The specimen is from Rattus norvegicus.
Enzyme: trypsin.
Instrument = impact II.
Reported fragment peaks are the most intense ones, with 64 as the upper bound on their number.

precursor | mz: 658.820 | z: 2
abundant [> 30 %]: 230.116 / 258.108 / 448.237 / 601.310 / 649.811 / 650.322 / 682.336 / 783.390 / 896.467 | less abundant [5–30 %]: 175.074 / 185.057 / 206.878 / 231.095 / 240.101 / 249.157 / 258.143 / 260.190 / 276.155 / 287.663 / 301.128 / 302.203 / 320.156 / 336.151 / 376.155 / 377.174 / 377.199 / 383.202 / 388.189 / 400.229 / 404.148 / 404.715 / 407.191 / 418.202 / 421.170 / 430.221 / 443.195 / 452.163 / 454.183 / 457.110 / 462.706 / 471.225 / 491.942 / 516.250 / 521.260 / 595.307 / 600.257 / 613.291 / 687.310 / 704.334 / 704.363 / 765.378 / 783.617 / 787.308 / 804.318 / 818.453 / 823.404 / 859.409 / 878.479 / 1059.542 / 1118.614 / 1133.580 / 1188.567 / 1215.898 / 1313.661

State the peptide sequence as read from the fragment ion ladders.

The precursor ion (m/z 658.820, charge 2+) has a neutral mass of 1315.625 Da.

y ladder (C-terminus first), start = water + proton (19.018):
y2 276.155: +257.137 = a gap that may be E + K, or R + T (this step gives no order)
y3 377.199: +101.044 = T
y4 448.237: +71.038 = A
y5 595.307: +147.070 = F
y6 682.336: +87.029 = S
y7 783.390: +101.054 = T
y8 896.467: +113.077 = L/I
y9 1059.542: +163.075 = Y
y10 1188.567: +129.025 = E
The last y ion falls 128.07 short of MH+, which corresponds to Q

b ions read from the N-terminal end; the starting point is a proton (1.007):
b2 258.108: +257.101 = a gap that may be A + W, or E + Q (this step gives no order)
b3 421.170: +163.062 = Y

The steps fix QEYLTSFAT[257.137], where a mass stands for residues that they leave open. Mass does not tell L from I, so L stands for either.

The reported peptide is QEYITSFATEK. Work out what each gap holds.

The gap of 257.137 is EK, calculated 257.138.
Total: 1315.630 Da calculated, 1315.625 Da from the precursor.

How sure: confident
Fragment ions: y2 276.155; y3 377.199; y4 448.237; y5 595.307; y6 682.336; y7 783.390; y8 896.467; y9 1059.542; y10 1188.567; b2 258.108; b3 421.170; y2-H2O 258.143; y7-H2O 765.378; y8-H2O 878.479; y9-H2O^2 521.260; b2-H2O 240.101; b3-NH3 404.148; b4-H2O 516.250; b6-H2O 704.334; a2 230.116; parent-H2O^2 649.811; parent-NH3^2 650.322; internal TE 231.095; internal TSFA 407.191